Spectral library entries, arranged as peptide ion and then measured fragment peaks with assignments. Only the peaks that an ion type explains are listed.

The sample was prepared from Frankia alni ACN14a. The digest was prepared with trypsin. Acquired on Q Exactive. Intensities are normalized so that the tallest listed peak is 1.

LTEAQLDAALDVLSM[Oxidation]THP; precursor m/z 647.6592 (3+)
```text
187.144  0.183 "a2"
197.128  0.269 "b2-18"
215.139  0.225 "b2"
235.119  0.205 "y2-18"
253.129  0.234 "y2"
258.108  0.146 "DAA internal"
300.155  0.283 "LDA internal"
311.136  0.122 "EAQ-18 internal"
326.172  0.147 "b3-18"
329.145  0.095 "EAQ internal"
351.167  0.094 "y6^2+"
354.177  0.182 "y3"
357.177  0.087 "QLD internal"
371.191  0.203 "LDAA internal"
386.150  0.141 "M[Oxidation]TH internal"
415.219  0.109 "b4"
430.195  0.091 "TEAQ internal"
473.180  0.343 "SM[Oxidation]TH internal"
501.215  0.207 "y4"
524.247  0.231 "y5-64"
525.261  0.106 "b5-18"
543.276  0.323 "b5"
588.246  1.000 "y5"
637.332  0.267 "y6-64"
638.345  0.149 "b6-18"
656.362  0.173 "b6"
701.328  0.858 "y6"
771.389  0.262 "b7"
824.406  0.160 "b8-18"
842.424  0.297 "b8"
851.426  0.187 "y8-64"
895.451  0.176 "b9-18"
913.460  0.359 "b9"
915.426  0.471 "y8"
1028.505  0.123 "y9"
1141.575  0.188 "b11"
```
Posterior probability: 0.99

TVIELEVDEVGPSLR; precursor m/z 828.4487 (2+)
```text
173.129  0.911 "a2"
175.119  0.199 "y1"
183.113  0.019 "b2-18"
185.165  0.045 "VI-28 internal"
201.123  1.000 "b2"
213.159  0.047 "VI internal"
215.139  0.247 "IE-28 internal"
225.123  0.040 "IE-18 internal"
229.118  0.035 "EV internal"
243.134  0.590 "IE internal"
288.203  0.048 "y2"
296.197  0.072 "b3-18"
314.207  0.279 "b3"
342.203  0.068 "VIE internal"
344.144  0.050 "EVD internal"
354.166  0.048 "ELE-18 internal"
356.220  0.143 "IEL internal"
372.177  0.107 "ELE internal"
415.257  0.066 "a4"
425.239  0.230 "b4-18"
443.251  0.342 "b4"
471.247  0.046 "ELEV internal"
472.288  0.366 "y4"
485.259  0.090 "IELE internal"
512.282  0.088 "y5-17"
528.339  0.041 "a5"
529.309  0.875 "y5"
538.321  0.092 "b5-18"
556.338  0.082 "b5"
628.379  0.372 "y6"
667.370  0.082 "b6-18"
685.376  0.094 "b6"
739.409  0.070 "y7-18"
757.422  0.458 "y7"
784.441  0.019 "b7"
855.427  0.038 "y8-17"
872.447  0.761 "y8"
953.509  0.017 "y9-18"
971.516  0.739 "y9"
1028.508  0.019 "b9"
1082.554  0.086 "y10-18"
1100.558  0.842 "y10"
1213.644  0.605 "y11"
1324.677  0.089 "y12-18"
1342.684  0.455 "y12"
1455.769  0.218 "y13"
```
Posterior probability: 0.99

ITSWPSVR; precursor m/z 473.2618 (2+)
```text
70.066  0.080 "imm. P"
72.081  0.170 "imm. V"
74.061  0.061 "imm. T"
86.097  1.000 "imm. L/I"
112.087  0.018 "imm. R-17"
158.093  0.025 "y1-17"
159.092  0.151 "imm. W"
161.092  0.021 "TS-28 internal"
171.077  0.018 "TS-18 internal"
175.119  0.179 "y1"
185.092  0.011 "PS internal"
187.144  0.379 "a2"
189.087  0.025 "TS internal"
197.129  0.122 "b2-18"
215.139  0.178 "b2"
229.640  0.046 "y4^2+"
246.124  0.079 "SW-28 internal"
256.109  0.018 "SW-18 internal"
274.118  0.056 "SW internal"
274.188  0.012 "y2"
284.161  0.107 "b3-18"
314.165  0.033 "y5-17^2+"
322.680  0.021 "y5^2+"
361.219  0.029 "y3"
440.264  0.012 "y4-18"
441.247  0.091 "y4-17"
458.272  0.576 "y4"
644.353  0.108 "y5"
713.372  0.011 "y6-18"
731.385  0.505 "y6"
832.432  0.165 "y7"
```
Posterior probability: 0.99

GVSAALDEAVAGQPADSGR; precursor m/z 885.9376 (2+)
```text
129.102  0.188 "a2"
175.119  0.224 "y1"
186.089  0.042 "GQ internal"
187.108  0.047 "VS internal"
226.118  0.361 "b3-18"
230.115  0.069 "SAA internal"
244.131  0.051 "b3"
283.140  0.212 "GQP internal"
297.156  0.144 "b4-18"
315.166  0.067 "b4"
319.172  0.418 "y3"
358.211  0.072 "a5"
368.193  0.060 "b5-18"
386.205  0.156 "b5"
434.201  0.080 "y4"
499.290  0.051 "b6"
585.258  0.043 "y6-17"
602.290  0.780 "y6"
743.363  0.051 "b8"
769.369  0.044 "y8-18"
787.370  0.907 "y8"
796.383  0.063 "b9-18"
814.395  0.137 "b9"
858.404  1.000 "y9"
957.474  0.517 "y10"
1028.515  0.417 "y11"
1157.557  0.313 "y12"
1272.583  0.569 "y13"
1385.656  0.313 "y14"
1456.709  0.082 "y15"
```
Posterior probability: 0.99

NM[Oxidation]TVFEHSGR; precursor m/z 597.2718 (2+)
```text
84.045  0.053 "imm. E-18"
87.056  0.034 "a1"
102.055  0.032 "imm. E"
110.072  0.175 "imm. H"
112.088  0.042 "imm. R-17"
157.108  0.064 "y1-18"
175.119  0.366 "y1"
198.088  0.220 "b2-64"
232.142  0.059 "y2"
245.059  0.059 "b2-17"
262.085  0.606 "b2"
299.137  0.037 "b3-64"
319.172  0.222 "y3"
345.122  0.224 "b3-18"
363.134  0.117 "b3"
366.677  0.118 "y6^2+"
416.205  0.060 "y7^2+"
444.194  0.040 "b4-18"
456.232  0.404 "y4"
457.726  0.183 "y8-18^2+"
466.733  0.062 "y8^2+"
540.253  0.049 "y9^2+"
565.276  0.099 "p-64^2+"
565.778  0.123 "p-64^2+ 13C"
585.274  0.317 "y5"
588.762  0.103 "p-17^2+"
714.333  0.037 "y6-18"
732.342  1.000 "y6"
831.411  0.422 "y7"
932.461  0.553 "y8"
```
Posterior probability: 0.99